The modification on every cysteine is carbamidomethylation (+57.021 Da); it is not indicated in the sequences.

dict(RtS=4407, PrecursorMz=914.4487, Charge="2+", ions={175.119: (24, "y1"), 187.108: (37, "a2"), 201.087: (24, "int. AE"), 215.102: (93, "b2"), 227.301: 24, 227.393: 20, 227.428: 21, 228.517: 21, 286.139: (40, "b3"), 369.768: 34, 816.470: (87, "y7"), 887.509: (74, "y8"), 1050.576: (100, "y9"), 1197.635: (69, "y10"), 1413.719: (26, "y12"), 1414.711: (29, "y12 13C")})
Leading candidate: DVAESEFYAGWIALTR, 99%
Mods: none; Chemical formula: C84H122N20O26; Theoretical neutral mass: 1826.8839 Da; Error: -0.6 ppm; Backbone bonds with an ion: 8 of 15; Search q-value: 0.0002; Protein: Soluble lytic murein transglycosylase SdpA (sdpA, A0A0H3C7P1); Location: 337-352; Precursor neutral mass: 1826.883 Da

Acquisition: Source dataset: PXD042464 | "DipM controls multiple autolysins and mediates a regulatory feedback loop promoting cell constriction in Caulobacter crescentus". This one is from Caulobacter vibrioides. Recorded for this sample: strain: NA1000 derivative; material: cells; extract: anti-FLAG co-immunoprecipitation after formaldehyde crosslinking. Proteolysis was carried out with trypsin. Spectra were recorded on Q Exactive Plus using HCD fragmentation.